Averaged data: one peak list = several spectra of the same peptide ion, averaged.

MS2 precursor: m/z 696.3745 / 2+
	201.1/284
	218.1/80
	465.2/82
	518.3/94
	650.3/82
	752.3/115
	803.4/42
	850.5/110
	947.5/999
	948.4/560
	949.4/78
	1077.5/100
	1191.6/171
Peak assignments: b2 at 201.1, y9-18^2 at 465.2, y6 at 650.3, y8 at 850.5, y9 at 947.5, y9 M+1 at 948.4, y10-17 at 1077.5, y11 at 1191.6
ID: SLPFPVTTSDTVK (highly likely, 90%)
Molecular formula: C63H102N14O21; Share of listed intensity explained: 85%; Bond coverage: 4 of 12

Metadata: Sample from Zea mays. MS2 fragmentation method: HCD. Fragment m/z values are accurate only to about 0.5.